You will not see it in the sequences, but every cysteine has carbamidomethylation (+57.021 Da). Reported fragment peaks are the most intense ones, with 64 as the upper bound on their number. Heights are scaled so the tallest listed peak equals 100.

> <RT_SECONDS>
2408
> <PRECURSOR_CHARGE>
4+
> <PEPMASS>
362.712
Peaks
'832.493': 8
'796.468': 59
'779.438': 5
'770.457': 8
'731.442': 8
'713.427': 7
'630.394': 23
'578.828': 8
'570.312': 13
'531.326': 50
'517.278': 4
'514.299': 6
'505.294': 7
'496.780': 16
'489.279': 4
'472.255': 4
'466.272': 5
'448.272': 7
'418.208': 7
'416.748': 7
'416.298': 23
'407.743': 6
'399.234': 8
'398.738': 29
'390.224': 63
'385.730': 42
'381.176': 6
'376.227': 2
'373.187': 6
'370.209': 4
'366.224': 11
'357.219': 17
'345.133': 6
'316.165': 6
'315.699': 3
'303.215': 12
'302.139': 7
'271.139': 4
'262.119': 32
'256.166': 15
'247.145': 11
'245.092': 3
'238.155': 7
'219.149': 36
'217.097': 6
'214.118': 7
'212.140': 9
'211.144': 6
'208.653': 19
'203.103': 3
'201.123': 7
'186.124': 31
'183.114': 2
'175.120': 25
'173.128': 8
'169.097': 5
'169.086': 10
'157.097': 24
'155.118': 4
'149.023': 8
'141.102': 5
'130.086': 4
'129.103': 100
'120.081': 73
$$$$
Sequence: GVVFNVTTVDLKR
Chance of being right: 0.99
Alternative assignments: n/a
Modifications: none
Explained intensity: 60%
Backbone bonds with an ion: 10 of 12
Residues the ladder does not order: G1-V2, F4-N5
Assigned peaks: 129.103 (a2); 120.081 (imm(F)); 531.326 (y4); 219.149 (int(VF-28)); 262.119 (int(FN)); 186.124 (int(NV-28)); 175.120 (y1); 157.097 (b2); 630.394 (y5); 416.298 (y3); 208.653 (y3^2); 357.219 (y6-18^2); 256.166 (b3); 303.215 (y2); 247.145 (int(VF)); 366.224 (y6^2); 832.493 (y7); 731.442 (y6); 173.128 (int(VT-28)); 416.748 (y7^2); 238.155 (b3-18); 713.427 (y6-18); 201.123 (int(VT)); 214.118 (int(NV)); 514.299 (y4-17); 407.743 (y7-18^2); 517.278 (b5); 203.103 (int(TT)); 315.699 (y5^2); 183.114 (int(VT-18))

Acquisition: The sample comes from Homo sapiens. Proteins were subjected to digestion with trypsin. Peptide fragmentation: HCD.